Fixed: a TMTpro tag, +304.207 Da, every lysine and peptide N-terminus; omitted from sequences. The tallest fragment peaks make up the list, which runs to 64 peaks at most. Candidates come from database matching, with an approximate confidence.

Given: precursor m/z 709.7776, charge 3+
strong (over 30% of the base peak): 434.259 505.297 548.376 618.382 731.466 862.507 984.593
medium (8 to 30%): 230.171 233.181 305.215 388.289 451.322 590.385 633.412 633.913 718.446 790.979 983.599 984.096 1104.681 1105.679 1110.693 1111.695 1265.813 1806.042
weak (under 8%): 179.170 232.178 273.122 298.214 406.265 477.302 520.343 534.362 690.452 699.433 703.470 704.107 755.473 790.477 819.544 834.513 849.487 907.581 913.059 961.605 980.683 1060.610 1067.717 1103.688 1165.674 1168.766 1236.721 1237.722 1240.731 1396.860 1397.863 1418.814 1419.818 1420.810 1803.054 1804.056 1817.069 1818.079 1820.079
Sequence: EALLMPTSKPK (0.99)
Modifications: only the fixed ones
Chemical formula: C78[13C]21H170N16[15N]6O25S
Monoisotopic mass: 2126.2955 Da
Error: +7.3 ppm
Matched intensity: 67%
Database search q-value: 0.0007
Source protein: Lysine-specific demethylase PHF2 (Phf2, Q9WTU0)
Position in protein: 708-718
Observed mass: 2126.311 Da
Interpreted peaks:
* 298.214 = int ALL
* 305.215 = cleaved tag
* 406.265 = a1
* 434.259 = b1
* 451.322 = y1
* 477.302 = a2
* 505.297 = b2
* 520.343 = int SK
* 534.362 = y4(2+)
* 548.376 = y2
* 590.385 = a3
* 618.382 = b3
* 633.412 = y6(2+)
* 633.913 = y6(2+) isotope
* 703.470 = a4
* 704.107 = precursor-NH3(3+)
* 718.446 = int PTSK
* 731.466 = b4
* 755.473 = y8(2+)
* 790.477 = b9(2+)
* 790.979 = b9(2+) isotope
* 834.513 = a5
* 862.507 = b5
* 980.683 = y3
* 1060.610 = b7
* 1067.717 = y4
* 1168.766 = y5
* 1265.813 = y6
* 1396.860 = y7
* 1397.863 = y7 isotope

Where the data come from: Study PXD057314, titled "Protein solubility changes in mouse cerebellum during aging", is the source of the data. The sample under study is from Mus musculus. Conditions of this sample: run type: fraction series; material: cerebellum; fraction: 30. Protein cleavage by trypsin. Precursors were fragmented using HCD; instrument: Orbitrap Exploris 480.